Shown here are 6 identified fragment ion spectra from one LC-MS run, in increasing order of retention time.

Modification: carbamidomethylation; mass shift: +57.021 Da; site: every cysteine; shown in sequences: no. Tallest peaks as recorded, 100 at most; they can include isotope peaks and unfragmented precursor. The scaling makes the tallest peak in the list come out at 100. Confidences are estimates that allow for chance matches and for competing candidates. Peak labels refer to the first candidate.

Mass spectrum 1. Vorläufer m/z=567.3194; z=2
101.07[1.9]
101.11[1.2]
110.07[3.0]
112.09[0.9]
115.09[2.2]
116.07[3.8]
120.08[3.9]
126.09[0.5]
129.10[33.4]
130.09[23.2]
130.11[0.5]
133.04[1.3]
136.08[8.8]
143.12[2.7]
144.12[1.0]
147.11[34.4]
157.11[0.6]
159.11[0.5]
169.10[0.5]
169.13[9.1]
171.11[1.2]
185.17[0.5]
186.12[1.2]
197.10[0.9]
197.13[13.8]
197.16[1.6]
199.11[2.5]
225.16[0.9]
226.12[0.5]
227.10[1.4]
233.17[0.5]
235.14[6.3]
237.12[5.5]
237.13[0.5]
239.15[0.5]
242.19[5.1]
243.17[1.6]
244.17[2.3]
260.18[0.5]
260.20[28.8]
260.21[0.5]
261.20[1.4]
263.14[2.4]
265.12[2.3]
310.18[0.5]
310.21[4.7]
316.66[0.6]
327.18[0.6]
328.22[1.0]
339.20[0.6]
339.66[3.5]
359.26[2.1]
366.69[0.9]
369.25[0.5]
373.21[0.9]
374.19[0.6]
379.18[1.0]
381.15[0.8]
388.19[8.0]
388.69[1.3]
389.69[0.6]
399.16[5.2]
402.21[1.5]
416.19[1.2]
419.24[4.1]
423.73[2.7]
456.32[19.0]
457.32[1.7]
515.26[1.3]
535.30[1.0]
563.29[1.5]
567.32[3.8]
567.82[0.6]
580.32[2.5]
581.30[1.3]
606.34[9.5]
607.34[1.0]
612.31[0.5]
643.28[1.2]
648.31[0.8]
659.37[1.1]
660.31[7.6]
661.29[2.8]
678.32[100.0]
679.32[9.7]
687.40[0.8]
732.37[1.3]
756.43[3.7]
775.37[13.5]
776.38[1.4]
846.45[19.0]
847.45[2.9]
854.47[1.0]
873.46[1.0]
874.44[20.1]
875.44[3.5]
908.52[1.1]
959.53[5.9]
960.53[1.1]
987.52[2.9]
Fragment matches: 101.11 immonium K, 112.09 immonium R-17, 129.10 y1-18, 130.09 y1-17, 130.11 y1-18 isotope, 136.08 immonium Y, 147.11 y1, 169.13 int(PV-28), 197.13 int(PV), 235.14 a2, 242.19 y2-18, 243.17 y2-17, 260.20 y2, 261.20 y2 isotope, 263.14 b2, 310.21 int(PVL), 339.66 b6(2+), 359.26 y3, 379.18 b7-18(2+), 388.19 b7(2+), 388.69 b7(2+) isotope, 402.21 b3-17, 416.19 int(RGSD), 419.24 b3, 456.32 y4, 457.32 y4 isotope, 535.30 a5, 563.29 b5, 567.32 prec(2+), 567.82 prec(2+) isotope, 660.31 b6-18, 661.29 b6-17, 678.32 b6, 679.32 b6 isotope, 775.37 b7, 776.38 b7 isotope, 846.45 a8, 847.45 a8 isotope, 854.47 y8-17, 874.44 b8, 875.44 b8 isotope, 959.53 a9, 960.53 a9 isotope, 987.52 b9
Hits:
  YVRGSDPVLK - 0.99
Modified residues: none
Chemical formula: C51H84N14O15
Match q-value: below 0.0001
Protein: Selenoprotein F (Selenof, Q9ERR7)
Taxon: Mus musculus

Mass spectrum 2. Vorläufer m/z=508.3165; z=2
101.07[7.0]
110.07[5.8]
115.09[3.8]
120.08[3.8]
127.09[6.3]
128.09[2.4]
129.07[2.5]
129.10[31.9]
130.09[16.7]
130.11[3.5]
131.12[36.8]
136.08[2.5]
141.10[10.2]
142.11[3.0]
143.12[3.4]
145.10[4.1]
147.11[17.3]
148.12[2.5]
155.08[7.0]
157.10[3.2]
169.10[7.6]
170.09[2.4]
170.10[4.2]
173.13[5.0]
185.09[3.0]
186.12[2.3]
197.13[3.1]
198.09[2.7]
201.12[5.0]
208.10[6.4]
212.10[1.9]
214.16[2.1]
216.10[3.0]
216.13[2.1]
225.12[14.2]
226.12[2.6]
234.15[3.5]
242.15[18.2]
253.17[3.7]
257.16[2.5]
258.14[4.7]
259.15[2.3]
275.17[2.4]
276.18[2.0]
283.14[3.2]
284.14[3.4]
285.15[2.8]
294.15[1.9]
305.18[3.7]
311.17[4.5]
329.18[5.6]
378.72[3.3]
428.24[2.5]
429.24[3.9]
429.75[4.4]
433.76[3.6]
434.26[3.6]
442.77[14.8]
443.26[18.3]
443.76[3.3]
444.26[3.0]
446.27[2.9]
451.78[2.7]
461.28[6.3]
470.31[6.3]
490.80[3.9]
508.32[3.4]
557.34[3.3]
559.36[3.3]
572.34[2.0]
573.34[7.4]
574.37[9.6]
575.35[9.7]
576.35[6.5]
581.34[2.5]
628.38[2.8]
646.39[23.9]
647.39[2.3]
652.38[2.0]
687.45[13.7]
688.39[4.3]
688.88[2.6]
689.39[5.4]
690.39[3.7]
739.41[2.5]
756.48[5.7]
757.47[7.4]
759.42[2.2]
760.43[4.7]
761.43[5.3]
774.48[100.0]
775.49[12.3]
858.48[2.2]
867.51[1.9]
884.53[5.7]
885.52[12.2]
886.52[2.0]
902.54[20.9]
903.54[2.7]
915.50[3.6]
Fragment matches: 101.07 immonium Q, 129.10 y1-18, 130.09 y1-17, 130.11 y1-18 isotope, 147.11 y1, 148.12 y1 isotope, 173.13 int(SL-28), 198.09 int(QS-18), 201.12 int(SL), 214.16 a2, 216.10 int(QS), 216.13 y2-18, 225.12 b2-17, 234.15 y2, 242.15 b2, 305.18 y3, 311.17 b3-18, 329.18 b3, 442.77 y8-18(2+), 443.26 y8-17(2+), 443.76 y8-17(2+) isotope, 444.26 y4-17, 451.78 y8(2+), 461.28 y4, 470.31 int(SLLR), 508.32 prec(2+), 557.34 y5-17, 574.37 y5, 687.45 y6, 774.48 y7, 775.49 y7 isotope, 884.53 y8-18, 885.52 y8-17, 886.52 y8-17 isotope, 902.54 y8, 903.54 y8 isotope
Hits:
  IQSLLRASK - 0.99
Modified residues: none
Chemical formula: C44H82N14O13
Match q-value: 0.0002
Protein: Ras GTPase-activating-like protein IQGAP2 (Iqgap2, Q3UQ44)
Taxon: Mus musculus

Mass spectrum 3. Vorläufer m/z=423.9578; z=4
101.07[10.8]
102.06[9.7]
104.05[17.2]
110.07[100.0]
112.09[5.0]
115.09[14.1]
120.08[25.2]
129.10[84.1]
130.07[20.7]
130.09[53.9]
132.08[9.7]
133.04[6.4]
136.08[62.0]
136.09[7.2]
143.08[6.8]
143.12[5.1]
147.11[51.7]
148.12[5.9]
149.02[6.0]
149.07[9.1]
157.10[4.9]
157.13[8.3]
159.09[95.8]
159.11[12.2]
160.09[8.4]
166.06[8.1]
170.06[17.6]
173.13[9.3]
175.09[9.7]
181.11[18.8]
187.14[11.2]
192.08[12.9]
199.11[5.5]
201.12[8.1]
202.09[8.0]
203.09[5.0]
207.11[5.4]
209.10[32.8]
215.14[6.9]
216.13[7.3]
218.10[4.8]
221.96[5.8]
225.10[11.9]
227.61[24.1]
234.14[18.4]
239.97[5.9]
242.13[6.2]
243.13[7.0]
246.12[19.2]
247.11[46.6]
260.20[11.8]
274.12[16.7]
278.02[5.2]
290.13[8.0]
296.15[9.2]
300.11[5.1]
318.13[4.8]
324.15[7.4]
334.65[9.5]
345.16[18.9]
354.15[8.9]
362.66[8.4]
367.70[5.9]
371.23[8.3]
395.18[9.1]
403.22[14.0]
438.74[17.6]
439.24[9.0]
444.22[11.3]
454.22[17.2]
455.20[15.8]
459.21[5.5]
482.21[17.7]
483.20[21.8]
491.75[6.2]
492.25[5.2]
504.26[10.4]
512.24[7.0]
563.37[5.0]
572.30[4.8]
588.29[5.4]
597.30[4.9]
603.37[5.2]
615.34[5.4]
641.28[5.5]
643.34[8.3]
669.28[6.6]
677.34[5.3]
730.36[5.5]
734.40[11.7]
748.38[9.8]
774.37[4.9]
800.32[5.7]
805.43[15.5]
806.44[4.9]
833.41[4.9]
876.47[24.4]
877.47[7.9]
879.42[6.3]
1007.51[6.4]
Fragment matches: 101.07 a1, 104.05 immonium M, 110.07 immonium H, 112.09 immonium R-17, 115.09 int(AA-28), 129.10 y1-18, 130.09 y1-17, 133.04 immonium C(cam), 136.08 immonium Y, 143.08 int(AA), 147.11 y1, 148.12 y1 isotope, 159.09 immonium W, 160.09 immonium W isotope, 175.09 int(MA-28), 181.11 int(AH-28), 201.12 y4-17(2+), 203.09 int(MA), 209.10 int(AH), 216.13 y2-18, 234.14 y2, 274.12 b2-18, 290.13 int(WM-28), 296.15 int(HW-28), 318.13 int(WM), 324.15 int(HW), 334.65 b5-18(2+), 345.16 b3-18, 367.70 y6(2+), 395.18 int(AHW), 403.22 y7(2+), 438.74 y8(2+), 439.24 y8(2+) isotope, 444.22 y11(3+), 459.21 int(AACR), 482.21 b4-18, 483.20 b4-17, 504.26 y9(2+), 588.29 y10-18(2+), 597.30 y10(2+), 669.28 b5-17, 734.40 y6, 800.32 b6-17, 805.43 y7, 806.44 y7 isotope, 876.47 y8, 877.47 y8 isotope, 1007.51 y9
Hits:
  QYAHWMAACRLASK - 0.99
Modified residues: only the fixed ones
Chemical formula: C74H113N23O19S2
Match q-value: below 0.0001
Protein: Fermitin family homolog 2 (Fermt2, Q8CIB5)
Taxon: Mus musculus

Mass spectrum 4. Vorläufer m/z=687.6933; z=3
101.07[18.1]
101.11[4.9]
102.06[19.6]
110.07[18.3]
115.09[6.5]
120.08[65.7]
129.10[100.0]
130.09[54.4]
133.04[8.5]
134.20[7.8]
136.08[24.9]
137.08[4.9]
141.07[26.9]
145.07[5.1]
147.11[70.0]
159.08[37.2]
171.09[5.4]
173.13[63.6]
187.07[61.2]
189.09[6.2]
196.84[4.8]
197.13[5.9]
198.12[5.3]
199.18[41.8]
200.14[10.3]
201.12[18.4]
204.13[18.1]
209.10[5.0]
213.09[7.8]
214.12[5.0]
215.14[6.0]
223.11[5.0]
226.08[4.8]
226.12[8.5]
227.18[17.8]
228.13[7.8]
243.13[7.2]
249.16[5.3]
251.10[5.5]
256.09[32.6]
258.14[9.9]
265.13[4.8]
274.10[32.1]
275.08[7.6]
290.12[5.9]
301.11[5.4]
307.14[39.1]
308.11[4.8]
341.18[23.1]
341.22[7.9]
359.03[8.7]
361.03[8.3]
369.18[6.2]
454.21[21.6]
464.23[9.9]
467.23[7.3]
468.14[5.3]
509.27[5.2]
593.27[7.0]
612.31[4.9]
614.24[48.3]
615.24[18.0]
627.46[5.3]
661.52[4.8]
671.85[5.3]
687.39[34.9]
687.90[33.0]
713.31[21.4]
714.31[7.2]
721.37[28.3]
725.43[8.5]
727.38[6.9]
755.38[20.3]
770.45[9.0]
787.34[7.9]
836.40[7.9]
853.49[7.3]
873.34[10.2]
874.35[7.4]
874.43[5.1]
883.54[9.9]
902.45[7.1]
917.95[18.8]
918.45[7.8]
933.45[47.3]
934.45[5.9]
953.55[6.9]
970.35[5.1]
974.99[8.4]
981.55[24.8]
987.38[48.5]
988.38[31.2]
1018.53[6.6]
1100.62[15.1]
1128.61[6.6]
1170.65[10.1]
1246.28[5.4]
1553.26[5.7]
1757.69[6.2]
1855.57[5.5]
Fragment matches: 101.07 immonium Q, 101.11 immonium K, 102.06 immonium E, 120.08 immonium F, 129.10 y1-18, 130.09 y1-17, 147.11 y1, 199.18 a2, 227.18 b2, 258.14 y2-18, 341.18 int(PDK), 341.22 b3, 464.23 y4, 467.23 y8(2+), 593.27 y5, 721.37 y6, 725.43 b6, 836.40 y7, 853.49 b7, 917.95 y15(2+), 918.45 y15(2+) isotope, 933.45 y8, 934.45 y8 isotope, 953.55 a8, 981.55 b8, 1100.62 a9, 1128.61 b9
Hits:
  ILNLRDQQFPDKETSEK - 0.99
Modified residues: none
Chemical formula: C89H145N25O31
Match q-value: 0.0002

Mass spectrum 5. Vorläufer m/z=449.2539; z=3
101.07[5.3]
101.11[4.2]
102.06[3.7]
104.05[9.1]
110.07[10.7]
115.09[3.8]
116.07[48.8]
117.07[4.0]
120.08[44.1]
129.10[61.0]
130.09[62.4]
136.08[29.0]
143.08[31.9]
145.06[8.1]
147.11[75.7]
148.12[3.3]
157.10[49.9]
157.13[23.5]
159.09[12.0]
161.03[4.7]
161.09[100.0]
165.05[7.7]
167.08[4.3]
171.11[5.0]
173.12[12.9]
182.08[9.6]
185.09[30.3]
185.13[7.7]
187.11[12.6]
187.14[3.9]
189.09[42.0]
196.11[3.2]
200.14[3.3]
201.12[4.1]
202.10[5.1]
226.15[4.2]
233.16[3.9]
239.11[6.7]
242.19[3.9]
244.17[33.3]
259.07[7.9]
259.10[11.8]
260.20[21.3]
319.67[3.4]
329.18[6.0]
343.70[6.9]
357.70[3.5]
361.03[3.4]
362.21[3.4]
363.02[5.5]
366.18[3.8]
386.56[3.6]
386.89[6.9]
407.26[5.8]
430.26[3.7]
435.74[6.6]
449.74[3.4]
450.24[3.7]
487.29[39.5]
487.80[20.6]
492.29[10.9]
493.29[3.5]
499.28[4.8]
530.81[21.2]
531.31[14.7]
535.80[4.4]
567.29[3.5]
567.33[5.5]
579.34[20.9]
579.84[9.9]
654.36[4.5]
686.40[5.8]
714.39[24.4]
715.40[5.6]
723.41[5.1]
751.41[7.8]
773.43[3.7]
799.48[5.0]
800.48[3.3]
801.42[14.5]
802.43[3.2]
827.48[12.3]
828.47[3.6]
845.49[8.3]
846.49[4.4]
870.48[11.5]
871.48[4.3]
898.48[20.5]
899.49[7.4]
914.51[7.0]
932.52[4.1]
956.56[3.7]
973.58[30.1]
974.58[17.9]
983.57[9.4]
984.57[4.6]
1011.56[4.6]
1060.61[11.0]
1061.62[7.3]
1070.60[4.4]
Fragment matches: 101.11 immonium K, 102.06 immonium E, 120.08 immonium F, 129.10 y1-18, 130.09 y1-17, 147.11 y1, 148.12 y1 isotope, 161.09 a2, 189.09 b2, 242.19 y2-18, 260.20 y2, 386.56 y10(3+), 407.26 y3, 487.29 y8(2+), 487.80 y8(2+) isotope, 530.81 y9(2+), 531.31 y9(2+) isotope, 567.29 int(PSPER), 567.33 int(PERAL), 579.34 y10(2+), 579.84 y10(2+) isotope, 714.39 int(PERALF), 715.40 int(PERALF) isotope, 956.56 y8-17, 973.58 y8, 974.58 y8 isotope, 1060.61 y9, 1061.62 y9 isotope
Hits:
  TSPSPERALFLK - 0.99
Modified residues: none
Chemical formula: C61H100N16O18
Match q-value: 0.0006
Protein: Tripartite motif-containing protein 14 (Trim14, Q8BVW3)
Taxon: Mus musculus

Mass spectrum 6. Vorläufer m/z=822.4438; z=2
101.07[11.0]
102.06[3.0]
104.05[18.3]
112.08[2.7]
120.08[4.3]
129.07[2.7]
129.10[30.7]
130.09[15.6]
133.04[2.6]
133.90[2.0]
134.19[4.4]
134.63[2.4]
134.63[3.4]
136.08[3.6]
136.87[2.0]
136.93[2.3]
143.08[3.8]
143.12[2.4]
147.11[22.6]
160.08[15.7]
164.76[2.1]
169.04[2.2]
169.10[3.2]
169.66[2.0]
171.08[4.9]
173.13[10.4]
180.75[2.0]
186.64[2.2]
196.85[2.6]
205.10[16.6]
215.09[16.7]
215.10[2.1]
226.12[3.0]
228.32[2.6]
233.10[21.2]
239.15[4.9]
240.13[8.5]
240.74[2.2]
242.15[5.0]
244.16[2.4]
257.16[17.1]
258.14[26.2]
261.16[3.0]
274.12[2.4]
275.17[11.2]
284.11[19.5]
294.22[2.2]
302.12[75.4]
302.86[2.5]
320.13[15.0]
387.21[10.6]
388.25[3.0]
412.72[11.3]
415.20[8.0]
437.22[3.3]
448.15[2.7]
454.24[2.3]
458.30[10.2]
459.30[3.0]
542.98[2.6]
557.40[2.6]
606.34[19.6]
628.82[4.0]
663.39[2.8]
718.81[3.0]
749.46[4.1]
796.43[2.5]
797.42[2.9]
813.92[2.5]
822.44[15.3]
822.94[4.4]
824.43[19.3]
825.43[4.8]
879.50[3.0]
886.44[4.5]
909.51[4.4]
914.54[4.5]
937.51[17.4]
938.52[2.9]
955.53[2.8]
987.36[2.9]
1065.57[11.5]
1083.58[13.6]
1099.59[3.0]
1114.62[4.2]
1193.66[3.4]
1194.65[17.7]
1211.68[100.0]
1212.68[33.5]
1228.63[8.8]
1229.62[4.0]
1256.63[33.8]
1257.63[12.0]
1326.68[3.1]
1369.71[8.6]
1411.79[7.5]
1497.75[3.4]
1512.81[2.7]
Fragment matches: 101.07 immonium Q, 102.06 immonium E, 104.05 immonium M, 129.10 y1-18, 130.09 y1-17, 147.11 y1, 169.10 int(PA), 205.10 a2, 215.09 b2-18, 233.10 b2, 242.15 int(IQ), 257.16 y2-18, 258.14 y2-17, 275.17 y2, 302.12 b3-18, 320.13 b3, 388.25 y3, 415.20 b4-18, 454.24 int(PAER), 606.34 y10(2+), 628.82 b11(2+), 822.44 prec(2+), 822.94 prec(2+) isotope, 886.44 b8, 914.54 y7, 1114.62 y9, 1193.66 y10-18, 1194.65 y10-17, 1211.68 y10, 1212.68 y10 isotope, 1228.63 a11, 1229.62 a11 isotope, 1256.63 b11, 1257.63 b11 isotope, 1369.71 b12, 1411.79 y12
Hits:
  MTSLPAERIQEIQK - 0.99
Modified residues: none
Chemical formula: C70H122N20O23S
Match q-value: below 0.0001
Protein: Glycylpeptide N-tetradecanoyltransferase 1 (Nmt1, O70310)
Taxon: Mus musculus

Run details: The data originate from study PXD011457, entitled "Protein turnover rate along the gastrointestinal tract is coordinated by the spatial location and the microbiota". Species of origin: Mus musculus. Protein digestion was performed with trypsin. Ion dissociation was performed by HCD.